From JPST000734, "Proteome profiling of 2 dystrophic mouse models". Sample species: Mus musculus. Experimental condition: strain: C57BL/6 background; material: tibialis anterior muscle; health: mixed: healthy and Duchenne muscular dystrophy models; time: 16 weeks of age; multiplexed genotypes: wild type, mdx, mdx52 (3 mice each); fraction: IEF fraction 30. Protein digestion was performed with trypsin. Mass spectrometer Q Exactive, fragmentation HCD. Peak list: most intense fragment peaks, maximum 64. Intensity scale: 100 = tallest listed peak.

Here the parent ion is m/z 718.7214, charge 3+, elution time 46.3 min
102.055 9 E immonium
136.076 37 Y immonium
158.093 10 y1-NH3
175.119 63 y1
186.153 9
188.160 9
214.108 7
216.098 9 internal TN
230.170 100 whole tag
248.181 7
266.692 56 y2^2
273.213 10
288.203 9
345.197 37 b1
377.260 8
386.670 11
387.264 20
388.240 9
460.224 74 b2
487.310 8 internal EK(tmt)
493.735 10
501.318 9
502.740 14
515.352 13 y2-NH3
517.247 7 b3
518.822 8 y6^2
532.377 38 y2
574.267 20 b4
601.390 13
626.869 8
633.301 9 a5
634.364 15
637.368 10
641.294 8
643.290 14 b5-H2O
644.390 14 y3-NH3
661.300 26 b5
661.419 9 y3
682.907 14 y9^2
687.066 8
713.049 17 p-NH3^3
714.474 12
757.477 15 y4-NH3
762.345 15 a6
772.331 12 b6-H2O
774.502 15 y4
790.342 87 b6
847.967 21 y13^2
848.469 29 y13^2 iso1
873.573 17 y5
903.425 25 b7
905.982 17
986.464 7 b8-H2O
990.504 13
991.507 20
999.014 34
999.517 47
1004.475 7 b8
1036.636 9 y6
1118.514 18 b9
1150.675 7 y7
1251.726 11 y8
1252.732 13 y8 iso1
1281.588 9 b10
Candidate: (tmt)-DDGGSEITNYVLEK(tmt)R
Estimated confidence: 99%
Other contenders: none
Chemical formula: C87[13C]8H154N22[15N]2O32; Error: +2.5 ppm; Intensity explained: 73%; Bond coverage: 14 of 14; Organism: Mus musculus; Order not fixed by the main ion series: none